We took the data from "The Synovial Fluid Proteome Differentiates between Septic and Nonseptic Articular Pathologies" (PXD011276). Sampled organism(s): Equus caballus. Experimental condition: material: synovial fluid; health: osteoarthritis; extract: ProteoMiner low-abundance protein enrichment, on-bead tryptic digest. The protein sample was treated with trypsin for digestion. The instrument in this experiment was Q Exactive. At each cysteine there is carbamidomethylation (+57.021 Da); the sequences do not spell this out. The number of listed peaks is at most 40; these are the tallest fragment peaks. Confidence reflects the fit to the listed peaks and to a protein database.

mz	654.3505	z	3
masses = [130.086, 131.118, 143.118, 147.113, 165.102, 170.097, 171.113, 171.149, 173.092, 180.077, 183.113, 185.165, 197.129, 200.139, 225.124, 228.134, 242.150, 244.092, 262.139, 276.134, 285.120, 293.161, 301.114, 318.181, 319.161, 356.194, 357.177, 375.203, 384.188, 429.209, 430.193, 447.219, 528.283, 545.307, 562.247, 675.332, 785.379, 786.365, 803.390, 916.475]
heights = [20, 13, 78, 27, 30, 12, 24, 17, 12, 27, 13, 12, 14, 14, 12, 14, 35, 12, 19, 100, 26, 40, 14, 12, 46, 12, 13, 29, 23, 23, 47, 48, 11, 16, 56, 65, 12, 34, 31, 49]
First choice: GIFQVVSGGTVLQLDQGDK
Probability correct: 0.75
Neutral mass: 1960.030 Da
Explained peaks: 276.134 = internal FQ | 143.118 = a2 | 675.332 = y6 | 562.247 = y5 | 916.475 = y8 | 447.219 = y4 | 430.193 = y4-17 | 319.161 = y3 | 242.150 = internal LQ | 786.365 = y7-17 | 803.390 = y7 | 375.203 = internal FQV | 147.113 = y1 | 171.113 = b2 | 429.209 = b4-17 | 130.086 = y1-17 | 262.139 = y2 | 545.307 = b5 | 200.139 = internal QV-28 | 228.134 = internal QV | 301.114 = internal DQG | 357.177 = internal QLD | 318.181 = b3 | 244.092 = internal DQ | 785.379 = y7-18 | 528.283 = b5-17